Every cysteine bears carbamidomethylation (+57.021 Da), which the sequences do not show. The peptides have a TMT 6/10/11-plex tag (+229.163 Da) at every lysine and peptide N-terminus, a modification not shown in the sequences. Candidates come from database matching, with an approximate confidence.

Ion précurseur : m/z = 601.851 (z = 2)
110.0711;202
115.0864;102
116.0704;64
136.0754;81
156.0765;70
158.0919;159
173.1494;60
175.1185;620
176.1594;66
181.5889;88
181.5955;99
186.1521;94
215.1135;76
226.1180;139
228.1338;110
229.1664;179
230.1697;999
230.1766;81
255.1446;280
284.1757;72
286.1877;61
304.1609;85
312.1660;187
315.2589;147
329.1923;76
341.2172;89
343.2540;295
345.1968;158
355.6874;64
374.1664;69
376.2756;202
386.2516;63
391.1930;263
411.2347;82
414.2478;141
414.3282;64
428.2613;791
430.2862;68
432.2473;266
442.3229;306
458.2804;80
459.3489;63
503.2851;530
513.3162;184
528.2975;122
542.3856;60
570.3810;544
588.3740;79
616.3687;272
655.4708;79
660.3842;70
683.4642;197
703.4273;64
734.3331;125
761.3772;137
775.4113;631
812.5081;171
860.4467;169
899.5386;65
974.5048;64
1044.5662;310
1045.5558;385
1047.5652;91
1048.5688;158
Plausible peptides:
  LVQLESER (prob. 99%)
Mods: only the fixed ones
Chemical formula: C49[13C]4H92N13[15N]O17
Theoretical neutral mass: 1201.6869 Da
Share of listed intensity explained: 38%
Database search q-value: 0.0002
Residues whose order the peaks leave open: none
Fragment assignments:
m/z 175.1185: y1
m/z 304.1609: y2
m/z 391.1930: y3
m/z 761.3772: y6
m/z 860.4467: y7
m/z 343.2540: b1
m/z 442.3229: b2
m/z 570.3810: b3
m/z 683.4642: b4
m/z 812.5081: b5
m/z 899.5386: b6
m/z 158.0919: y1-NH3
m/z 374.1664: y3-NH3
m/z 315.2589: a1
m/z 414.3282: a2
m/z 542.3856: a3
m/z 655.4708: a4
m/z 341.2172: internal VQL
m/z 230.1697: whole tag

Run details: The material is from Sus scrofa domesticus. Conditions of this sample: material: lung tissue; tmt mix: control and hydrogen sulfide inhalation lung samples; fraction: fraction 4. The digest was prepared with trypsin. Tandem mass spectra were obtained on Orbitrap Fusion Lumos by means of HCD fragmentation.